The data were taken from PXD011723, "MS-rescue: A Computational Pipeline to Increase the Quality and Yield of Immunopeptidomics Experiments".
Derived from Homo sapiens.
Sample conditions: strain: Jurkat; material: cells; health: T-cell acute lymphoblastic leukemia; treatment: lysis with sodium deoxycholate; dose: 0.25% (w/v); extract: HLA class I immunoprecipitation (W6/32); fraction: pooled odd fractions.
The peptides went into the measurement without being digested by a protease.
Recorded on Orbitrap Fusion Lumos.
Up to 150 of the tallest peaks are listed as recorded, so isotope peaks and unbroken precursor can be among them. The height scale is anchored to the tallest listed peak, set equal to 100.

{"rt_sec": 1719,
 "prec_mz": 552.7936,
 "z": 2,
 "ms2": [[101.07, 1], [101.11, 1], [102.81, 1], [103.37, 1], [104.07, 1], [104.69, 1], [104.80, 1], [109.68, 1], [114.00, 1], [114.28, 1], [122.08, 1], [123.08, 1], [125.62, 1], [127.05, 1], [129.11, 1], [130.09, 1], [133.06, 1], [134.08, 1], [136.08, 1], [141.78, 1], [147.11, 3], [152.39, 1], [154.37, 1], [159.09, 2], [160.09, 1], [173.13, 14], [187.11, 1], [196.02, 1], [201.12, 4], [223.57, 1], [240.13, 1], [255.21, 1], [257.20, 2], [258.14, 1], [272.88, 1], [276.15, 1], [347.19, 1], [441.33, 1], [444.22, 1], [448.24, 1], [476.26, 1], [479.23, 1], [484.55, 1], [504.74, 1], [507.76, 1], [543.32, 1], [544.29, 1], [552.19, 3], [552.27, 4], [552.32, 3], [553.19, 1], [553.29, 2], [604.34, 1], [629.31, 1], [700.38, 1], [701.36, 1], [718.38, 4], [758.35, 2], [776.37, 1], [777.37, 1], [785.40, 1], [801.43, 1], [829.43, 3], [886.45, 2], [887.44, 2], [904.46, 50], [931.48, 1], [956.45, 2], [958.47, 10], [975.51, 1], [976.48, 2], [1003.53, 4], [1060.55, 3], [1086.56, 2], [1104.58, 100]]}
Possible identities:
1. TVWNRTAEK (0.99)
PTMs: none; Molecular formula: C48H77N15O15; Precursor error: +0.3 ppm; Cleavages seen: 8 of 8; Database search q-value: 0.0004; Protein match: Cytokine-like nuclear factor N-PAC (GLYR1, Q49A26); Protein's organism: Homo sapiens; Precursor neutral mass: 1103.573 Da
Assignments:
m/z 101.11: imm(K)
m/z 129.11: imm(R)
m/z 130.09: y1-17
m/z 147.11: y1
m/z 159.09: imm(W)
m/z 160.09: imm(W)+i
m/z 173.13: a2
m/z 201.12: b2
m/z 258.14: y2-18
m/z 276.15: y2
m/z 347.19: y3
m/z 444.22: y7-17^2
m/z 448.24: y4
m/z 604.34: y5
m/z 700.38: y6-18
m/z 701.36: y6-17
m/z 718.38: y6
m/z 801.43: a7
m/z 829.43: b7
m/z 886.45: y7-18
m/z 887.44: y7-17
m/z 904.46: y7
m/z 958.47: b8
m/z 1003.53: y8
m/z 1104.58: precursor